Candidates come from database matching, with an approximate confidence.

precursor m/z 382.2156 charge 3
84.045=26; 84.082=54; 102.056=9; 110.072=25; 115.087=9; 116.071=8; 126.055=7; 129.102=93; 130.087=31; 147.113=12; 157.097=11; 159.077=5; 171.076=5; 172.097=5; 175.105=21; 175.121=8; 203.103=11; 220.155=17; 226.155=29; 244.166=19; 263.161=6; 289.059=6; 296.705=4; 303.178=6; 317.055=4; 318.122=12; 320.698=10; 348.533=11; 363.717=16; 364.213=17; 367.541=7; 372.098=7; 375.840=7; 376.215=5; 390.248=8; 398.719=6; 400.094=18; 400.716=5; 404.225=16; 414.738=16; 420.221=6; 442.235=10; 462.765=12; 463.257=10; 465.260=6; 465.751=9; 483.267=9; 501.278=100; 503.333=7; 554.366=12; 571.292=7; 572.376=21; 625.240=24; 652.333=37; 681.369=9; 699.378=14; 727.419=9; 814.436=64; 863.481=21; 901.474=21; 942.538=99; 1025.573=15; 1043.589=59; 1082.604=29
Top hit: TTKSRPETPK
Confidence: confident
Calculated monoisotopic mass: 1143.6248 Da
Mass error: +0.2 ppm
Intensity explained: 55%
Bond coverage: 7 of 9
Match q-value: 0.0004
Protein: Nipped-B-like protein (NIPBL, Q6KC79)
Species: Homo sapiens
Residues whose order the peaks leave open: R5-E7
Ions assigned:
147.11: y1
244.17: y2
727.42: y6
364.21: y6^2+
814.44: y7
942.54: y8
1043.59: y9
348.53: y9^3+
203.10: b2
400.72: b7^2+
901.47: b8
129.10: y1-H2O
130.09: y1-NH3
226.16: y2-H2O
398.72: y7-H2O^2+
462.77: y8-H2O^2+
463.26: y8-NH3^2+
1025.57: y9-H2O
157.10: b3-H2O^2+
442.24: b8-H2O^2+
175.11: a2
376.22: parent-H2O^3+
84.05: immonium E-H2O
84.08: immonium K-NH3
102.06: immonium E

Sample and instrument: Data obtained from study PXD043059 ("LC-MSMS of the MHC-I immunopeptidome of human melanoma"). Sample origin: Homo sapiens. Sample details: extract: MHC class I immunoprecipitated peptides. The peptides were analyzed without enzymatic digestion. The instrument was orbitrap.